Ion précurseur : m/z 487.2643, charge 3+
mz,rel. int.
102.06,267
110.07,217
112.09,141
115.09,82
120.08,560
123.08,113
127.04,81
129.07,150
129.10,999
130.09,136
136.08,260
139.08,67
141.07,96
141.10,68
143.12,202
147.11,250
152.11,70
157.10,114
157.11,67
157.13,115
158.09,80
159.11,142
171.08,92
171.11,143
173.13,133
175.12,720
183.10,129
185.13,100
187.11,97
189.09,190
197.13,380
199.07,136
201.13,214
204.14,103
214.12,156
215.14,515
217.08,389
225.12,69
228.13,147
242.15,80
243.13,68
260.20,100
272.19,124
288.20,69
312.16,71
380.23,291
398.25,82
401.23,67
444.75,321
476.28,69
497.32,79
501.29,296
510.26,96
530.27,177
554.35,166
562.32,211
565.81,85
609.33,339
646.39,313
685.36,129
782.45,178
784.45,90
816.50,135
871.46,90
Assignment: ELSELSVEELRR
ID confidence: confident, 99%
Also possible: none found
Mods: none
Elemental formula: C61H106N18O23
Calculated mass: 1458.7678 Da
Bond coverage: 6 of 11
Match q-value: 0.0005
Taxon: Nitrospira moscoviensis
Peak identities:
  102.06 a1
  112.09 Imm-R-NH3
  157.11 y1-H2O
  158.09 y1-NH3
  175.12 y1
  215.14 a2
  225.12 b2-H2O
  243.13 b2
  312.16 b3-H2O
  401.23 y6²⁺
  444.75 y7²⁺
  501.29 y8²⁺
  565.81 y9²⁺
  609.33 y10²⁺
  685.36 y5-NH3

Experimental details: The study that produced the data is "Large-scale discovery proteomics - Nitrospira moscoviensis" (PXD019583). Biological source: Nitrospira moscoviensis. Deep discovery proteomics of the nitrite-oxidizing bacterium Nitrospira moscoviensis grown on nitrite in a membrane bioreactor, to confirm expression of a genome-scale metabolic model. A soluble/whole-cell protein digest was split into 8 high pH reversed-phase fractions, and a membrane protein fraction was digested with five protease schemes; each was injected in duplicate. Conditions of this sample: strain: M-1; genome: NZ_CP011801.1; material: cells; medium: NOB mineral salts medium with nitrite; setting: membrane bioreactor, steady state; extract: membrane protein fraction (DDM solubilised). Protease: trypsin. Run on Q Exactive.